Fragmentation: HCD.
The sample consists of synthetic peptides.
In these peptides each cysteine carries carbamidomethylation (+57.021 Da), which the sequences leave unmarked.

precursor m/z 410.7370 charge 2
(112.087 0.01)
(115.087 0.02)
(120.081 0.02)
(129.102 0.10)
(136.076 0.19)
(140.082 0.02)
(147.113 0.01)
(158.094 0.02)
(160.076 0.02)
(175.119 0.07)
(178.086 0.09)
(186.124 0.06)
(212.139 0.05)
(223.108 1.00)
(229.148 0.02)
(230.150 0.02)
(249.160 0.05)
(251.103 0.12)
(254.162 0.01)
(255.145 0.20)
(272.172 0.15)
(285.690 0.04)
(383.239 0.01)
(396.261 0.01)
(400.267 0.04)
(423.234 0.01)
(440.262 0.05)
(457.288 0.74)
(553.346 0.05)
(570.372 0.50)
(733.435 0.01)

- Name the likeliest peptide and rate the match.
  {"SYIGKPR": 0.99}

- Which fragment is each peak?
    112.09 imm. R-NH3
  136.08 imm. Y
  158.09 y1-NH3
  175.12 y1
  186.12 int GK
  223.11 a2
  229.15 y4²⁺
  251.10 b2
  254.16 y2-H2O
  255.15 y2-NH3
  272.17 y2
  285.69 y5²⁺
  383.24 y3-NH3
  396.26 int IGKP
  400.27 y3
  440.26 y4-NH3
  457.29 y4
  553.35 y5-NH3
  570.37 y5
  733.44 y6